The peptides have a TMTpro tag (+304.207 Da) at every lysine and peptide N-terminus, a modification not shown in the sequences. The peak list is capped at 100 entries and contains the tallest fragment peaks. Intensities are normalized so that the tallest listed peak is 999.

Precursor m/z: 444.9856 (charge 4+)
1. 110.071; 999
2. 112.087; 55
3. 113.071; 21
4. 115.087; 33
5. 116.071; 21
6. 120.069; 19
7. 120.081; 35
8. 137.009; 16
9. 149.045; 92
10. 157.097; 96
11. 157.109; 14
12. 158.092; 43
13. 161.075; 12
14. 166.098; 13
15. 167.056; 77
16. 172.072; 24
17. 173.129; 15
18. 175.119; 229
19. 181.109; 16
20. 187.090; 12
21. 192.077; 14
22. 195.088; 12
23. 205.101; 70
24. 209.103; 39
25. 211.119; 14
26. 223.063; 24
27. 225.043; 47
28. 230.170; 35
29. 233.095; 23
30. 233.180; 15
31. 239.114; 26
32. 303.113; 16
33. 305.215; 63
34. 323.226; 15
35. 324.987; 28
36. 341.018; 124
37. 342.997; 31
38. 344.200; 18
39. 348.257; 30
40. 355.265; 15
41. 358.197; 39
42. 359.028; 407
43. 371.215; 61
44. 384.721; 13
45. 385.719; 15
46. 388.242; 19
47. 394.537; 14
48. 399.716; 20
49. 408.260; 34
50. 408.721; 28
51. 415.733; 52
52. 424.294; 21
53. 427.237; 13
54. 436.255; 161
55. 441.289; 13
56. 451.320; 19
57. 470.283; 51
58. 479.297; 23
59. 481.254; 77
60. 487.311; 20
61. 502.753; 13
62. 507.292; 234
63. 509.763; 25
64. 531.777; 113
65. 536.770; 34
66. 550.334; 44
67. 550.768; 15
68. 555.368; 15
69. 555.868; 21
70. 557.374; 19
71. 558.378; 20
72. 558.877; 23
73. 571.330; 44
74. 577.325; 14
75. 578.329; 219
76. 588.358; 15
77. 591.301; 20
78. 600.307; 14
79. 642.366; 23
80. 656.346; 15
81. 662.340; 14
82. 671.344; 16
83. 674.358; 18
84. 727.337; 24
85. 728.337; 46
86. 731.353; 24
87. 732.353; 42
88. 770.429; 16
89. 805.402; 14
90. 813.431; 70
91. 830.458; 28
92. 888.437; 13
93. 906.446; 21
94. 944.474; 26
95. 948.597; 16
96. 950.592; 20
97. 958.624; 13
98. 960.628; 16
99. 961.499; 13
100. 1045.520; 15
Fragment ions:
| m/z | ion |
|---|---|
| 175.119 | y1 +R |
| 388.242 | y3 +GR |
| 487.311 | y4 +V |
| 588.358 | y5 +T |
| 830.458 | y8 +GNA |
| 415.733 | y8^2 |
| 961.499 | y9 +M |
| 481.254 | y9^2 |
| 531.777 | y10^2 +T |
| 600.307 | y11^2 +H |
| 671.344 | y13^2 +AA |
| 436.255 | b1 +M |
| 507.292 | b2 +A |
| 578.329 | b3 +A |
| 358.197 | b4^2 +H |
| 408.721 | b5^2 +T |
| 502.753 | b7^2 +MG |
| 157.109 | y1-H2O |
| 158.092 | y1-NH3 |
| 371.215 | y3-NH3 |
| 470.283 | y4-NH3 |
| 571.330 | y5-NH3 |
| 642.366 | y6-NH3 |
| 813.431 | y8-NH3 |
| 944.474 | y9-NH3 |
| 1045.520 | y10-NH3 |
| 591.301 | y11-H2O^2 |
| 662.340 | y13-H2O^2 |
| 399.716 | b5-H2O^2 |
| 550.768 | b8-H2O^2 |
| 408.260 | a1 |
| 479.297 | a2 |
| 550.334 | a3 |
| 157.097 | int. VG |
| 172.072 | int. GN |
| 181.109 | int. AH-CO |
| 205.101 | int. TM-CO |
| 209.103 | int. AH |
| 211.119 | int. HT-CO |
| 233.095 | int. TM |
| 239.114 | int. HT |
| 303.113 | int. MGN |
| 110.071 | imm. H |
| 112.087 | imm. R-NH3 |
| 305.215 | tag ion |
Match: MAAHTMGNATVGRR (prob. 99%)
Modified residues: only the fixed ones
Chemical formula: C66[13C]7H126N24[15N]2O21S2
Precursor mass error: -4.2 ppm
Matched intensity: 65%
Cleavages seen: 11 of 13
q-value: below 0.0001
Protein: Lamina-associated polypeptide 2, isoform alpha (TMPO, P42166)
Precursor neutral mass: 1775.913 Da

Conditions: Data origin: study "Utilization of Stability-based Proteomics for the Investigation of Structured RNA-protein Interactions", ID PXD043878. Source organism: Homo sapiens. Recorded for this sample: strain: LNCaP; material: nuclear lysate. Protease for the digest: trypsin. Spectra were acquired by HCD fragmentation; the instrument was Orbitrap Exploris 480.